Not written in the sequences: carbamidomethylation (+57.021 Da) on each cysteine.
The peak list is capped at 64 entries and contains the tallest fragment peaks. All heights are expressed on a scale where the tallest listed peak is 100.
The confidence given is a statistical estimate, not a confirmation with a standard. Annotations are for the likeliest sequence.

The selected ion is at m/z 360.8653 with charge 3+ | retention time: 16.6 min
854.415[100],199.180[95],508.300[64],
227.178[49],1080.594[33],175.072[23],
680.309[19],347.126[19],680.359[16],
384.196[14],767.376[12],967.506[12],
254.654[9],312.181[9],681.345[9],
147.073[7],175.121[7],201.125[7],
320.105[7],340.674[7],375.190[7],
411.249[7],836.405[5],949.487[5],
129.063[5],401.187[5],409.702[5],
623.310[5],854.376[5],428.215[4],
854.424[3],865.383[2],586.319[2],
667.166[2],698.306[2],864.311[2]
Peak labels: 175.121 -> y1; 312.181 -> y2; 411.249 -> y3; 508.300 -> y4; 254.654 -> y4(2+); 680.359 -> y6; 340.674 -> y6(2+); 767.376 -> y7; 384.196 -> y7(2+); 854.415 -> y8; 967.506 -> y9; 227.178 -> b2; 375.190 -> y7-18(2+); 836.405 -> y8-18; 949.487 -> y9-18; 199.180 -> a2; 1080.594 -> p; 175.072 -> int. SS; 201.125 -> int. IS
What it could be:
1. IISSGDPVHR | confident, 99%
PTMs: none; Precursor error: +1.6 ppm; Share of listed intensity explained: 83%; Backbone bonds with an ion: 8 of 9; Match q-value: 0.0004; From protein: Homoserine dehydrogenase (LOC101489205, A0A1S2YAM1); Location: 179-188; Protein's organism: Cicer arietinum; Observed mass: 1079.574 Da

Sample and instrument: This one is from Cicer arietinum. For digestion, trypsin was used. The experiment used TripleTOF 6600 as its mass spectrometer.